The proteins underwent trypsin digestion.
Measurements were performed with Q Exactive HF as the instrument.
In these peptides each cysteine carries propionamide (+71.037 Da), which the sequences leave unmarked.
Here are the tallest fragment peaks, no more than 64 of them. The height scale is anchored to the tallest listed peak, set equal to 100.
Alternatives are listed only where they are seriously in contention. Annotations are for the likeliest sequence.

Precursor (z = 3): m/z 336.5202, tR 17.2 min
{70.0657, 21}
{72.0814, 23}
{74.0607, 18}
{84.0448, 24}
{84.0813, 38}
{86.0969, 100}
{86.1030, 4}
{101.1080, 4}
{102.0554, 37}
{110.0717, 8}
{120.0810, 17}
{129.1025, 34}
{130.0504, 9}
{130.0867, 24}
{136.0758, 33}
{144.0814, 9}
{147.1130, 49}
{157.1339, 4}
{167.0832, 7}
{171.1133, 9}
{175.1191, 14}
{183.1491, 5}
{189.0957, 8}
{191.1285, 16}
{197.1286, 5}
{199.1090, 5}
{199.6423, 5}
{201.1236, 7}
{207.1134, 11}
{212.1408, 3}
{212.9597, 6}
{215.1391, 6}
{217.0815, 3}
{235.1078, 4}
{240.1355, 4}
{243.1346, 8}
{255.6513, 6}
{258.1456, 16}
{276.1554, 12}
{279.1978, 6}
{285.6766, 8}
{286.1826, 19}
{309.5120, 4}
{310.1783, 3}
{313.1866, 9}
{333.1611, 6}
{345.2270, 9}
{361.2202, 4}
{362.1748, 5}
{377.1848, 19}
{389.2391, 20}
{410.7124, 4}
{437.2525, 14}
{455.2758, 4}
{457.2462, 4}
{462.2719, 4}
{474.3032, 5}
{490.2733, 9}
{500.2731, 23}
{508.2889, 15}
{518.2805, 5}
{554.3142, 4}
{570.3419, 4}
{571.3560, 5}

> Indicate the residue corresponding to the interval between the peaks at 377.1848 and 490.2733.
Spacing 113.0885 -> leucine or isoleucine (L/I), residue mass 113.0841.

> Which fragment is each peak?
m/z 74.0607: y1(2+)
m/z 84.0448: E-H2O immonium
m/z 84.0813: K-NH3 immonium
m/z 86.0969: L/I immonium
m/z 101.1080: a1
m/z 102.0554: E immonium
m/z 129.1025: y1-H2O
m/z 130.0867: y1-NH3
m/z 147.1130: y1
m/z 189.0957: b3(2+)
m/z 212.1408: b2-H2O
m/z 258.1456: y2-H2O
m/z 276.1554: y2
m/z 313.1866: b3-CH4SO
m/z 362.1748: int(TM(+15.99)L)
m/z 377.1848: b3
m/z 389.2391: y3
m/z 462.2719: a4
m/z 490.2733: b4
m/z 500.2731: y4-H2O
m/z 518.2805: y4

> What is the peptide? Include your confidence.
KTM(+15.99)LELEK (high, 98%)

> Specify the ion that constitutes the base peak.
Peak at m/z 86.0969, assigned L/I immonium: the immonium ion of leucine or isoleucine.

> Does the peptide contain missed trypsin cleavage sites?
Yes; the enzyme missed 1, after K1.